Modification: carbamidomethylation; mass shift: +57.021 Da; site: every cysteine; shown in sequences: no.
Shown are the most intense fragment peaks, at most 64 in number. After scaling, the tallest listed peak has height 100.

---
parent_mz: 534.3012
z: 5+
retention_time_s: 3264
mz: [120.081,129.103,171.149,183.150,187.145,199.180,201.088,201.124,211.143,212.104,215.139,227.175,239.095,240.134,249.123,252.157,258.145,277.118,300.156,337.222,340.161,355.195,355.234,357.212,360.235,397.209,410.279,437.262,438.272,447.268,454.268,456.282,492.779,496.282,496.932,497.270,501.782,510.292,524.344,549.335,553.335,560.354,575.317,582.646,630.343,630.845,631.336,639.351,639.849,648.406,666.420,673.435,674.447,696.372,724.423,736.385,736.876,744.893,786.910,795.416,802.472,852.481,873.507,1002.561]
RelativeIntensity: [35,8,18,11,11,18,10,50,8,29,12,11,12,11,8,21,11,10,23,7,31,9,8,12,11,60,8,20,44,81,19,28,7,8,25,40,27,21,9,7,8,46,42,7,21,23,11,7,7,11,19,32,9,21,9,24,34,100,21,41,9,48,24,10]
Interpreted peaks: 120.081 is immonium F; 129.103 is y1-H2O; 183.150 is int PL-CO; 187.145 is int IT-CO; 199.180 is int II-CO; 201.088 is int EA; 201.124 is int LS; 211.143 is int PL; 212.104 is int PN; 215.139 is int IT; 227.175 is int II; 240.134 is b2-H2O; 249.123 is int FE-CO; 258.145 is b2; 277.118 is int FE; 300.156 is int LAD; 337.222 is y6++; 340.161 is int PNQ; 357.212 is b3; 360.235 is y3; 397.209 is int PLAD; 437.262 is y8++; 438.272 is b4-H2O; 447.268 is y4; 456.282 is b4; 492.779 is y9-H2O++; 496.932 is y13+++; 497.270 is y13+++ isotope; 501.782 is y9++; 510.292 is int PLADI; 553.335 is b5; 560.354 is y5; 575.317 is y10++; 630.343 is y11-H2O++; 630.845 is y11-H2O++ isotope; 639.351 is y11++; 639.849 is y11++ isotope; 648.406 is b6-H2O; 666.420 is b6; 673.435 is y6; 696.372 is y12++; 736.385 is y13-NH3++; 744.893 is y13++; 786.910 is y14-NH3++; 795.416 is y14++; 802.472 is y7; 852.481 is b8; 873.507 is y8; 1002.561 is y9
Rank 1: EKVVPLADIITPNQFEAELLSGRK
ID confidence: almost certain
Modifications: none | Error: +2.0 ppm | Protein's organism: Homo sapiens | Observed mass: 2666.470 Da | Order taken from the database: E1-K2, A7-D8, G22-K24

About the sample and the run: The sample derives from Homo sapiens. The protease here was trypsin. Fragment ions were generated by HCD.